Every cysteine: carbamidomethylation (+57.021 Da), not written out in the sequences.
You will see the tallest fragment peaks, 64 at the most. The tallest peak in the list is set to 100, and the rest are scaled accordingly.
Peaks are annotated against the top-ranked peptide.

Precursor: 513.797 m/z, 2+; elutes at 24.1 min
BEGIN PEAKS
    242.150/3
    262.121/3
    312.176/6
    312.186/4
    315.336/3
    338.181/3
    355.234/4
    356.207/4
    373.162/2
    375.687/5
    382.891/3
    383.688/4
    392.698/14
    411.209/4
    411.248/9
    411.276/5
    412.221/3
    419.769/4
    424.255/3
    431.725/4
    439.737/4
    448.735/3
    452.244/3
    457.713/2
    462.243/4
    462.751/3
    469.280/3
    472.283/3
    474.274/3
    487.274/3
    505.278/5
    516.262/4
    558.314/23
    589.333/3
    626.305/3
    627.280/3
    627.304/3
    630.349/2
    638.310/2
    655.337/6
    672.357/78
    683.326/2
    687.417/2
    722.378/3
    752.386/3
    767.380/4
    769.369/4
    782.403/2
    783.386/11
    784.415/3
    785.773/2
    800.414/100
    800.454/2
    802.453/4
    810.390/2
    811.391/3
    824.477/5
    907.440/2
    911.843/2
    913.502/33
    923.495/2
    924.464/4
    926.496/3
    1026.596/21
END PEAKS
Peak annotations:
312.176	y2 +HR
411.248	y3 +V
558.314	y4 +F
672.357	y5 +N
800.414	y6 +Q
913.502	y7 +L
355.234	b3 +LLQ
469.280	b4 +N
655.337	y5-NH3
783.386	y6-NH3
448.735	y7-NH3^2
452.244	b4-NH3
505.278	precursor-NH3^2
242.150	int LQ
262.121	int NF
Call: LLQNFVHR
Probability correct: 0.99
Lower-ranked matches: n/a
Molecular formula: C47H75N15O11
Calculated mass: 1025.5770 Da
Backbone bonds with an ion: 6 of 7
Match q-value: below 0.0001
Source protein: GMP synthase [glutamine-hydrolyzing] (guaA, Q577H0)
Position in protein: 188-195
Species: Brucella abortus
Observed mass: 1025.579 Da

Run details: Origin (species): Brucella abortus. Sample details: material: cell lysate; extract: Strep-tag affinity pull-down of MpcA (MagStrep XT beads). Proteolysis: trypsin. The instrument in this experiment was timsTOF Pro.